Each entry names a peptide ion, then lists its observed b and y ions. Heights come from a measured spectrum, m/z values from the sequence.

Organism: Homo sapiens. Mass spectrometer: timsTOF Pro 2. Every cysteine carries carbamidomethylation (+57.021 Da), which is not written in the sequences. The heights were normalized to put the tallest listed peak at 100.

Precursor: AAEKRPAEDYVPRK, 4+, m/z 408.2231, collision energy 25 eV
<peaks>
278.664 <20> = b5++
303.214 <45> = y2+
400.267 <100> = y3+
484.743 <21> = b9++
499.335 <16> = y4+
537.783 <24> = y9++
566.275 <16> = b10++
615.833 <23> = y10++
662.398 <21> = y5+
679.881 <16> = y11++
724.410 <16> = b7+
744.402 <18> = y12++
777.425 <19> = y6+
968.480 <16> = b9+
977.505 <4> = y8+
1074.558 <3> = y9+
</peaks>

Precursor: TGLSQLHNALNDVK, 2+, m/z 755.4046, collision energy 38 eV
<peaks>
246.181 <67> = y2+
475.251 <69> = y4+
588.335 <100> = y5+
659.372 <92> = y6+
737.394 <95> = b7+
773.415 <32> = y7+
910.474 <13> = y8+
922.474 <31> = b9+
1035.558 <54> = b10+
1151.617 <14> = y10+
1264.628 <26> = b12+
1363.696 <36> = b13+
</peaks>

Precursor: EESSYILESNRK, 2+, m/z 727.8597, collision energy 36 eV
<peaks>
259.092 <44> = b2+
417.257 <51> = y3+
433.157 <22> = b4+
504.289 <25> = y4+
596.220 <66> = b5+
633.331 <63> = y5+
709.304 <49> = b6+
746.416 <100> = y6+
822.388 <45> = b7+
859.500 <40> = y7+
951.431 <19> = b8+
1022.563 <68> = y8+
1109.595 <18> = y9+
1196.627 <49> = y10+
</peaks>

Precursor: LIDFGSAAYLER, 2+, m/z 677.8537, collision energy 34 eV
<peaks>
342.202 <78> = b3+
633.324 <54> = b6+
651.346 <75> = y5+
704.361 <58> = b7+
722.383 <57> = y6+
809.415 <51> = y7+
866.437 <100> = y8+
1013.505 <61> = y9+
1128.532 <63> = y10+
</peaks>

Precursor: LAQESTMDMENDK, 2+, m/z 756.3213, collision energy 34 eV
<peaks>
313.187 <48> = b3+
442.230 <100> = b4+
636.266 <52> = y5+
751.293 <59> = y6+
761.350 <61> = b7+
882.333 <42> = y7+
1070.413 <12> = y9+
1136.460 <89> = b10+
1199.455 <67> = y10+
</peaks>

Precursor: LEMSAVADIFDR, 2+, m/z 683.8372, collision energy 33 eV
<peaks>
243.134 <100> = b2+
374.174 <34> = b3+
437.214 <61> = y3+
461.206 <18> = b4+
532.244 <98> = b5+
550.298 <63> = y4+
631.312 <52> = b6+
665.325 <50> = y5+
702.349 <19> = b7+
736.362 <100> = y6+
835.431 <90> = y7+
906.468 <45> = y8+
993.500 <49> = y9+
1124.541 <63> = y10+
1253.583 <25> = y11+
</peaks>

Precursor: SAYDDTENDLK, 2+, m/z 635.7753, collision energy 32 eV
<peaks>
322.140 <18> = b3+
437.167 <50> = b4+
489.267 <27> = y4+
719.357 <47> = y6+
834.384 <100> = y7+
949.411 <57> = y8+
1112.474 <17> = y9+
</peaks>

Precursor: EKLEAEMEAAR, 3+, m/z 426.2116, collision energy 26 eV
<peaks>
317.193 <52> = y3+
371.229 <50> = b3+
446.236 <100> = y4+
500.271 <57> = b4+
571.309 <40> = b5+
577.276 <66> = y5+
700.351 <26> = b6+
706.319 <32> = y6+
831.392 <20> = b7+
960.434 <21> = b8+
</peaks>

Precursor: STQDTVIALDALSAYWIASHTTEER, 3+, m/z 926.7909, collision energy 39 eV
<peaks>
432.173 <53> = b4+
465.717 <100> = y8++
533.220 <45> = b5+
534.252 <51> = y4+
632.289 <64> = b6+
635.299 <42> = y5+
732.349 <65> = y12++
745.373 <50> = b7+
772.358 <26> = y6+
775.865 <56> = y13++
816.410 <34> = b8+
859.390 <21> = y7+
867.926 <36> = y15++
925.439 <34> = y16++
929.494 <39> = b9+
930.428 <9> = y8+
981.981 <55> = y17++
1017.500 <57> = y18++
1043.512 <21> = y9+
1044.521 <70> = b10+
1074.042 <40> = y19++
1123.576 <32> = y20++
1174.100 <26> = y21++
1231.614 <85> = y22++
1392.654 <20> = y11+
</peaks>